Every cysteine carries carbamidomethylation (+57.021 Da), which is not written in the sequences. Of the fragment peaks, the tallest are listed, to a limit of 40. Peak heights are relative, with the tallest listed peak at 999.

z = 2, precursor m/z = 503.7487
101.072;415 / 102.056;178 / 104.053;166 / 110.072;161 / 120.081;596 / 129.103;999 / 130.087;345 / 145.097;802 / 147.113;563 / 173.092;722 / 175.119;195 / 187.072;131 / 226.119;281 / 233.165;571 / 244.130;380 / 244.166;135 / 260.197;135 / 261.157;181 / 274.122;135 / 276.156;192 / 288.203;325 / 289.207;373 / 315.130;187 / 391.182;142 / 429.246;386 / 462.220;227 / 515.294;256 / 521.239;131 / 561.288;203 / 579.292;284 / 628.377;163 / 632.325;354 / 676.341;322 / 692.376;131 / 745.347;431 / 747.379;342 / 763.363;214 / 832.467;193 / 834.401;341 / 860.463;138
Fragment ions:
* 102.056 = imm(E)
* 104.053 = imm(M)
* 129.103 = y_1-H2O
* 130.087 = y_1-NH3
* 145.097 = a_2
* 147.113 = y_1
* 173.092 = b_2
* 187.072 = int. AD
* 226.119 = b_3-H2O
* 244.130 = b_3
* 274.122 = int. AAM
* 276.156 = y_2
* 391.182 = y_3
* 462.220 = y_4
* 561.288 = y_5
* 632.325 = y_6
* 763.363 = y_7
* 834.401 = y_8
Candidates:
* TAAMAVADEK (prob. 99%)
Modifications: none
Chemical formula: C41H71N11O16S
Precursor error: +2.7 ppm
Share of listed intensity explained: 51%
Protein: peptidylprolyl isomerase (LOC116303842, A0A6P8ISL5)
Position in protein: 92-101
Neutral mass: 1005.483 Da
Order taken from the database: T1-A2

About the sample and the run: This one is from Actinia fragacea. Conditions of this sample: extract: SDT buffer protein extract, trypsin digest. Digestion of the proteins employed trypsin. Run on Q Exactive HF, fragmented with HCD.